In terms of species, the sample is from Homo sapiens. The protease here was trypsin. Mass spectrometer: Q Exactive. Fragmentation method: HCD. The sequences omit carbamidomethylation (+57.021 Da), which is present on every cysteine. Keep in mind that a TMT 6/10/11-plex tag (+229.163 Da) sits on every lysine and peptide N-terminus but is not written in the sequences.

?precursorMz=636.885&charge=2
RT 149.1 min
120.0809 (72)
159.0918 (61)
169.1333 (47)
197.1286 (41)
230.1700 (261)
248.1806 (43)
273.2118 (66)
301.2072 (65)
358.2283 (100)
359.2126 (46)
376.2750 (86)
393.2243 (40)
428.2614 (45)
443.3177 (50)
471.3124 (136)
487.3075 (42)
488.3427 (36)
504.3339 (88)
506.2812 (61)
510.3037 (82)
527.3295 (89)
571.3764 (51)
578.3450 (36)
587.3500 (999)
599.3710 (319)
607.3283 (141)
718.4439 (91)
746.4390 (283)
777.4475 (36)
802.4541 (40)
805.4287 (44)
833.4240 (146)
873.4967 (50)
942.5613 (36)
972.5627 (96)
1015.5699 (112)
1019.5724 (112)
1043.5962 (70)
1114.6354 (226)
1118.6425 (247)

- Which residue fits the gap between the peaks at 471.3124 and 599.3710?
  A difference of 128.0586 is observed; it matches glutamine (Q), residue mass 128.0586.

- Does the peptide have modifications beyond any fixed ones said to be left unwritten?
  Nope.

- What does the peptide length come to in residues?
  Length: 10 residues.

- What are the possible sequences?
  AGLQFPVGRV, 99%

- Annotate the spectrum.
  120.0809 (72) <immonium F>
159.0918 (61) <n/a>
169.1333 (47) <n/a>
197.1286 (41) <n/a>
230.1700 (261) <intact tag>
248.1806 (43) <n/a>
273.2118 (66) <a1>
301.2072 (65) <b1>
358.2283 (100) <b2>
359.2126 (46) <n/a>
376.2750 (86) <n/a>
393.2243 (40) <n/a>
428.2614 (45) <n/a>
443.3177 (50) <a3>
471.3124 (136) <b3>
487.3075 (42) <n/a>
488.3427 (36) <n/a>
504.3339 (88) <n/a>
506.2812 (61) <n/a>
510.3037 (82) <y5-NH3>
527.3295 (89) <y5>
571.3764 (51) <a4>
578.3450 (36) <b9^2+>
587.3500 (999) <n/a>
599.3710 (319) <b4>
607.3283 (141) <n/a>
718.4439 (91) <a5>
746.4390 (283) <b5>
777.4475 (36) <n/a>
802.4541 (40) <y7>
805.4287 (44) <n/a>
833.4240 (146) <n/a>
873.4967 (50) <n/a>
942.5613 (36) <b7>
972.5627 (96) <y9>
1015.5699 (112) <n/a>
1019.5724 (112) <n/a>
1043.5962 (70) <n/a>
1114.6354 (226) <n/a>
1118.6425 (247) <n/a>